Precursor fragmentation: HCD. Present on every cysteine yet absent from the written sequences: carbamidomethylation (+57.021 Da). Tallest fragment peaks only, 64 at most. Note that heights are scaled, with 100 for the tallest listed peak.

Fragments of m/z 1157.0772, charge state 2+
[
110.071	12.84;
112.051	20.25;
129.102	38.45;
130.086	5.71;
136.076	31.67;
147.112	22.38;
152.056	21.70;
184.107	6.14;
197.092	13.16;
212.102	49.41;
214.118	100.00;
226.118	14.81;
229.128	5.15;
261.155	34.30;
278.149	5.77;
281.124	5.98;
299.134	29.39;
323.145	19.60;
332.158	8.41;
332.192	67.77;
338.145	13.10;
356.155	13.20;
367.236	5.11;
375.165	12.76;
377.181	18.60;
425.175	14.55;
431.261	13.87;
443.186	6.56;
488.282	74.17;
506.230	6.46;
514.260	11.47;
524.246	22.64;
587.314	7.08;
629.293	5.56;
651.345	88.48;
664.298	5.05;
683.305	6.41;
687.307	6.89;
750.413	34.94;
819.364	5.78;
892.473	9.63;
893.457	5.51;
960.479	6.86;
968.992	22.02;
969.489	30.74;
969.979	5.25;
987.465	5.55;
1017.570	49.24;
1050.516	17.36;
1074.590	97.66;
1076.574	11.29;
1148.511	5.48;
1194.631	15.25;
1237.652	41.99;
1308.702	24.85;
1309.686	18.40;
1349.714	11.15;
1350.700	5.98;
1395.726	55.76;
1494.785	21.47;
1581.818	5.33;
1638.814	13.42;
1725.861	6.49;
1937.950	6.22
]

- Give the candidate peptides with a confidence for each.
  VNYPNSGSVSAYGPGLVYGVANK [99%]

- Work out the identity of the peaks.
  y1: 147.112
y2: 261.155
y3: 332.192
y4: 431.261
y5: 488.282
y6: 651.345
y7: 750.413
y10: 1017.570
y11: 1074.590
y12: 1237.652
y13: 1308.702
y14: 1395.726
y15: 1494.785
y16: 1581.818
y18: 1725.861
y20(2+): 968.992
y21(2+): 1050.516
b2: 214.118
b3: 377.181
b8: 819.364
y1-H2O: 129.102
y1-NH3: 130.086
y20-NH3(2+): 960.479
b2-NH3: 197.092
internal PN-CO: 184.107
internal PN: 212.102
internal PNS-H2O: 281.124
internal PNS: 299.134
internal PNSG: 356.155
internal PGLV: 367.236
internal NYP: 375.165
internal PNSGS: 443.186
internal PGLVYG: 587.314
immonium Y: 136.076
y20(2+) isotope: 969.489

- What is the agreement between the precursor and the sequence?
  Error in ppm: -1.7 (calculated m/z 1157.0791).